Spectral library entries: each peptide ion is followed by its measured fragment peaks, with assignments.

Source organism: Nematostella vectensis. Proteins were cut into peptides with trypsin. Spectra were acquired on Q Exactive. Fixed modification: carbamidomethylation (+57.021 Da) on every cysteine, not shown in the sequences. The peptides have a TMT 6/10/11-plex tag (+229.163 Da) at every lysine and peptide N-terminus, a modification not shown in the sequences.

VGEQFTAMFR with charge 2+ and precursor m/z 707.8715
100.10 -> 3
101.07 -> 5 imm(Q)
101.10 -> 3
101.11 -> 3
102.05 -> 4 imm(E)
104.05 -> 5 imm(M)
110.07 -> 35
111.76 -> 2
112.09 -> 7 imm(R-NH3)
112.41 -> 2
114.16 -> 3
115.09 -> 3
116.02 -> 3
116.07 -> 6
120.08 -> 45 imm(F)
133.04 -> 7
136.08 -> 14
140.05 -> 4
155.08 -> 3
156.12 -> 17
158.09 -> 7 y(1)-NH3
159.89 -> 2
170.06 -> 2
175.12 -> 30 y(1)
176.16 -> 14
178.72 -> 2
181.19 -> 3
181.44 -> 3
187.11 -> 3
188.16 -> 18
218.49 -> 2
230.17 -> 100 intact tag
230.18 -> 2
248.18 -> 12
249.66 -> 3
301.24 -> 7 a(1)
305.16 -> 5 y(2)-NH3
315.26 -> 6
329.20 -> 3
329.24 -> 6 b(1)
331.22 -> 4
334.19 -> 9
343.25 -> 11
349.24 -> 3
357.19 -> 7
359.21 -> 5
376.27 -> 19
377.24 -> 8
386.26 -> 3 b(2)
428.59 -> 3
434.26 -> 3
437.74 -> 4
442.32 -> 4
459.27 -> 8
463.31 -> 5
473.25 -> 3
474.24 -> 12
487.31 -> 4 a(3)
504.27 -> 4
505.33 -> 3
515.30 -> 6 b(3)
524.26 -> 3 y(4)
545.32 -> 3
621.30 -> 3
623.34 -> 3
625.31 -> 3 y(5)
643.36 -> 6 b(4)
651.33 -> 5
655.43 -> 3
686.36 -> 3
725.87 -> 3
728.39 -> 3
821.43 -> 4
832.46 -> 3
851.34 -> 3
883.50 -> 5
891.48 -> 3 b(6)
901.44 -> 4
925.48 -> 3
952.48 -> 3
962.51 -> 4 b(7)
1058.51 -> 3
1086.50 -> 4 y(9)
1087.50 -> 10
1186.30 -> 3
1186.58 -> 4
1239.62 -> 3
1240.60 -> 8
1256.63 -> 5
1257.64 -> 30
1302.75 -> 3
1333.60 -> 3
Certainty: 0.99

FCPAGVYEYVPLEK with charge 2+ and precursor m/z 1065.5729
100.10 -> 3
101.07 -> 3
110.07 -> 13
112.09 -> 3
120.08 -> 9 imm(F)
136.08 -> 14 imm(Y)
140.05 -> 14
158.09 -> 3
158.14 -> 6
175.12 -> 18
176.16 -> 12
183.15 -> 3
188.16 -> 11
211.14 -> 3
213.09 -> 3
226.12 -> 3 int. PAG
227.10 -> 7
229.17 -> 3
230.17 -> 100 intact tag
248.18 -> 5
286.12 -> 3
287.19 -> 13
293.11 -> 3
307.10 -> 4
315.26 -> 4
325.12 -> 4
325.18 -> 5 int. PAGV
340.19 -> 4 int. PLE
343.25 -> 6
349.24 -> 8 a(1)
357.16 -> 4
359.24 -> 6
372.28 -> 9
376.27 -> 38 y(1)
377.24 -> 17 b(1)
400.27 -> 10
427.22 -> 3
446.26 -> 3
456.18 -> 3 int. YEY
457.30 -> 7
473.33 -> 4
505.32 -> 10 y(2)
509.27 -> 12 a(2)
530.77 -> 3
537.27 -> 29 b(2)
543.34 -> 3
558.32 -> 4
568.31 -> 3
571.34 -> 9
585.33 -> 7
600.37 -> 3
617.29 -> 3 int. PAGVYE
628.36 -> 14
634.32 -> 3 b(3)
677.36 -> 4 a(4)
688.42 -> 4
705.36 -> 8 b(4)
715.45 -> 70 y(4)
730.41 -> 3
747.43 -> 24
762.38 -> 14 b(5)
775.43 -> 29
780.35 -> 3
787.43 -> 7
814.52 -> 9 y(5)
833.45 -> 9 a(6)
848.45 -> 3
861.44 -> 14 b(6)
900.51 -> 4
977.58 -> 6 y(6)
999.58 -> 3
1003.52 -> 3
1024.51 -> 7 b(7)
1043.57 -> 5
1060.55 -> 3
1085.55 -> 3
1106.63 -> 4 y(7)
1113.55 -> 4
1127.64 -> 6
1131.58 -> 7
1153.55 -> 16 b(8)
1226.63 -> 5
1230.65 -> 7
1269.68 -> 8 y(8)
1288.61 -> 5 a(9)
1311.70 -> 3
1316.61 -> 18 b(9)
1343.74 -> 4
1355.73 -> 34
1387.69 -> 3 a(10)
1415.68 -> 14 b(10)
1559.82 -> 6
1593.86 -> 5 y(12)
1673.86 -> 3
1730.88 -> 7
1901.00 -> 4
1954.99 -> 4
1972.02 -> 6
1973.02 -> 20
2112.14 -> 5
Certainty: 0.99